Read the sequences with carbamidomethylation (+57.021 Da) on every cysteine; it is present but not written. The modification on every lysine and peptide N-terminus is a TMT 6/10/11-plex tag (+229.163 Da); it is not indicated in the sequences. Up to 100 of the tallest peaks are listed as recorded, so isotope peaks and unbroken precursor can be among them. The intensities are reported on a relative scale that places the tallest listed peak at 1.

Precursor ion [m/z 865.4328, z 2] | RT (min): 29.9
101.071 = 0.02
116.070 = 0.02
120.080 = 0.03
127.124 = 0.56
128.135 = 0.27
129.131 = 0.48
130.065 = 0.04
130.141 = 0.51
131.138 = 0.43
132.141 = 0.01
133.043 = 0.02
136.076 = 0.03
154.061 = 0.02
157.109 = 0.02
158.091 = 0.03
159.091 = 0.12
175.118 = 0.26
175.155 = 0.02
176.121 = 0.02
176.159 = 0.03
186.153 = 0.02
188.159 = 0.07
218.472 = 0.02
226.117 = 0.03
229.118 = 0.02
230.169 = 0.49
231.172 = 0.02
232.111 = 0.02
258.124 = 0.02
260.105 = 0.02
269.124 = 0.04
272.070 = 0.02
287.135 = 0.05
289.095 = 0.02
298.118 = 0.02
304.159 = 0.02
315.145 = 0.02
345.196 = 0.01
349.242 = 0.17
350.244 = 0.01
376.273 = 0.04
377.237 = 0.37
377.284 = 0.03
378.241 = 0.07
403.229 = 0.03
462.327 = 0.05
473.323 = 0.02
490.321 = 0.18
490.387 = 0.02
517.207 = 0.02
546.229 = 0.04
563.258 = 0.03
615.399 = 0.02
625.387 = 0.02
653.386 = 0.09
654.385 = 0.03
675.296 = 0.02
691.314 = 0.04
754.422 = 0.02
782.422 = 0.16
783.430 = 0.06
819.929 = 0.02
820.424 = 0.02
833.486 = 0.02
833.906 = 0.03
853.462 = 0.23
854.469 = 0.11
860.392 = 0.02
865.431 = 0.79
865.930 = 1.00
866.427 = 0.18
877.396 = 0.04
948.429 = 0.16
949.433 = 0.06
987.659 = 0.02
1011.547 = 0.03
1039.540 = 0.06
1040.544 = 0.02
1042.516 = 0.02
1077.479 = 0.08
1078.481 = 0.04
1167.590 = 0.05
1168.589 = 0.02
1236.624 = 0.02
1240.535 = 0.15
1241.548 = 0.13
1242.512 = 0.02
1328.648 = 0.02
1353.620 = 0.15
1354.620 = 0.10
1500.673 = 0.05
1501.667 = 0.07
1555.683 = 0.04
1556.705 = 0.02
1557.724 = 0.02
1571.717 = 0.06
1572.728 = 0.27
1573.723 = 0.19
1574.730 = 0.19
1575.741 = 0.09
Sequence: FIYEAWQCVER
Confidence: high
Could also be: nothing close
Molecular formula: C77[13C]4H117N18[15N]O21S | Calculated mass: 1728.8497 Da | Intensity explained: 83% | Cleavages seen: 10 of 10 | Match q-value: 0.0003 | Precursor neutral mass: 1728.851 Da | Stretches of unproven order: none
Peak identities:
175.118,y1
304.159,y2
403.229,y3
563.258,y4
691.314,y5
877.396,y6
948.429,y7
1077.479,y8
1240.535,y9
1353.620,y10
377.237,b1
490.321,b2
653.386,b3
782.422,b4
853.462,b5
1039.540,b6
1167.590,b7
157.109,y1-H2O
158.091,y1-NH3
287.135,y2-NH3
546.229,y4-NH3
349.242,a1
462.327,a2
625.387,a3
1011.547,a6
865.431,prec^2
229.118,int(VE)
232.111,int(CV-CO)
258.124,int(AW)
260.105,int(CV)
289.095,int(QC)
315.145,int(WQ)
517.207,int(QCVE)
101.071,imm(Q)
120.080,imm(F)
133.043,imm(C(cam))
136.076,imm(Y)
159.091,imm(W)
230.169,tag ion
127.124,reporter
128.135,reporter
129.131,reporter
130.141,reporter
131.138,reporter
132.141,reporter isotope
176.121,y1 isotope
231.172,tag ion isotope
350.244,a1 isotope
378.241,b1 isotope
654.385,b3 isotope
783.430,b4 isotope
854.469,b5 isotope
865.930,prec^2 isotope
866.427,prec^2 2nd isotope
949.433,y7 isotope
1040.544,b6 isotope
1078.481,y8 isotope
1168.589,b7 isotope
1241.548,y9 isotope
1354.620,y10 isotope

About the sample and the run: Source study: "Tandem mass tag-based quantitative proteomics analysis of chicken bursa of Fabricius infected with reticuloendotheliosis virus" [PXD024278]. Sample species: Gallus gallus. Sample conditions: strain: specific-pathogen-free chicken; material: bursa of Fabricius; fraction: 5. The peptides come from proteins digested with trypsin. Run on Q Exactive Plus, fragmented with HCD.